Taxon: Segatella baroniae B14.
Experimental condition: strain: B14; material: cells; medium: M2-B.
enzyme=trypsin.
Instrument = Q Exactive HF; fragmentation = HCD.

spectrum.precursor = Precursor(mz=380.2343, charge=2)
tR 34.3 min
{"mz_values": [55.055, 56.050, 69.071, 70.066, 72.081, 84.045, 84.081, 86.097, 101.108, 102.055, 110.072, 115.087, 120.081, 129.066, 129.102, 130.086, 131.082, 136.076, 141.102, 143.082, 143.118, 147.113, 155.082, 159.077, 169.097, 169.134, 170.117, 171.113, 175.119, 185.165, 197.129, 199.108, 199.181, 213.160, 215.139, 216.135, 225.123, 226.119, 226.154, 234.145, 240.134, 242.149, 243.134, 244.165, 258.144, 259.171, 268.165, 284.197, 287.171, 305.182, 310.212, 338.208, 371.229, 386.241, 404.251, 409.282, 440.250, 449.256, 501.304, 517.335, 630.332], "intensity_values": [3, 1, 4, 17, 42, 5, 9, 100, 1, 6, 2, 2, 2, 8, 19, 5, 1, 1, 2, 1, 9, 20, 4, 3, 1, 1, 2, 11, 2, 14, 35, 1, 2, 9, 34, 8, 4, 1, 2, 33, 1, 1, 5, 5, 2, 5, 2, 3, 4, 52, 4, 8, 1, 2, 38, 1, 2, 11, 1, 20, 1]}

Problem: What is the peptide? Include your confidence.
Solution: EIIVASK 0.99

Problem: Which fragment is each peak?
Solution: 147.113: y1 | 234.145: y2 | 305.182: y3 | 404.251: y4 | 517.335: y5 | 259.171: y5++ | 243.134: b2 | 129.102: y1-H2O | 130.086: y1-NH3 | 216.135: y2-H2O | 287.171: y3-H2O | 386.241: y4-H2O | 225.123: b2-H2O | 338.208: b3-H2O | 102.055: a1 | 215.139: a2 | 371.229: prec-H2O++ | 131.082: AS-CO internal | 143.118: VA-CO internal | 159.077: AS internal | 171.113: VA internal | 185.165: IV-CO internal | 213.160: IV internal | 240.134: VAS-H2O internal | 258.144: VAS internal | 284.197: IVA internal | 72.081: Imm-V | 84.045: Imm-E-H2O | 84.081: Imm-K-NH3 | 86.097: Imm-L/I | 101.108: Imm-K

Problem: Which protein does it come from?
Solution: 4-deoxy-L-threo-5-hexosulose-uronate ketol-isomerase (kduI, D8DVQ3), residues 153 to 159.

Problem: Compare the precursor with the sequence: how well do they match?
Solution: Against the calculated m/z of 380.2342, the error is +0.3 ppm.

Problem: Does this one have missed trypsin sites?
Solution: The peptide contains none.